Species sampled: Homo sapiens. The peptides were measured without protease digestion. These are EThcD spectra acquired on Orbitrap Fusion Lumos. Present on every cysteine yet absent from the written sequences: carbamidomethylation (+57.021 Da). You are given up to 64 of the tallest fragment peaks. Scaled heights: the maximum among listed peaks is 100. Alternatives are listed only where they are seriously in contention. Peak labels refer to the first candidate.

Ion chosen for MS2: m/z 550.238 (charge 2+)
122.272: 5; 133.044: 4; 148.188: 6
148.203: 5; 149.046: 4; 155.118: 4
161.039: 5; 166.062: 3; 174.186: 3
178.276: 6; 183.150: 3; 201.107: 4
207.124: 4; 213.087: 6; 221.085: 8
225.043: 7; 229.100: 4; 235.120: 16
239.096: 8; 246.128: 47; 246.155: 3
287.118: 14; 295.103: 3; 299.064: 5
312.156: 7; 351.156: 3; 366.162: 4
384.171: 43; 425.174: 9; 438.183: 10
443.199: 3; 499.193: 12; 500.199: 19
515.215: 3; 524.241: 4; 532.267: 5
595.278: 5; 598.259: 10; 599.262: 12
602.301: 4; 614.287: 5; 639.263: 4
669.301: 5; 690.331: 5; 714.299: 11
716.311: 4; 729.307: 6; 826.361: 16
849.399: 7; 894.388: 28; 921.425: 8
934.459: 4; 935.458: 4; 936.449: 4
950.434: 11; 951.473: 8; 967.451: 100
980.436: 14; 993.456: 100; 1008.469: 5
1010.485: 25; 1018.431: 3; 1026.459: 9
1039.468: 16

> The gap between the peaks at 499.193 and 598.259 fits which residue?
The spacing comes out at 99.066. That corresponds to valine (V), residue mass 99.068.

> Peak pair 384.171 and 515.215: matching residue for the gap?
Gap of 131.044 observed, consistent with residue mass 131.040 for methionine (M).

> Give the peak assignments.
287.118 is y2+ +HM, 384.171 is y3+ +P, 515.215 is y4+ +M, 614.287 is y5+ +V, 729.307 is y6+ +D, 826.361 is y7+ +P, 499.193 is z4+, 598.259 is z5+ +V, 716.311 is b6+, 950.434 is b8+ +PH, 602.301 is c5+, 967.451 is c8+ +MPH, 366.162 is y3-H2O+, 921.425 is y8-H2O+, 500.199 is z4+H+, 714.299 is z6+H+, 133.044 is a1+, 246.128 is a2+, 312.156 is int(PDV), 443.199 is int(PDVM)

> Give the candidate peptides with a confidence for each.
CIPDVMPHM, probability 0.99

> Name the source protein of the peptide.
Microtubule-actin cross-linking factor 1, isoforms 1/2/3/4/5 (MACF1, Q9UPN3), residues 1926 to 1934.

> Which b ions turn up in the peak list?
b6 and b8.

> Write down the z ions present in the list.
z4 and z5.

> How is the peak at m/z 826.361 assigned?
m/z 826.361 is due to y7+, that is, the last 7 residues (PDVMPHM), charge 1+.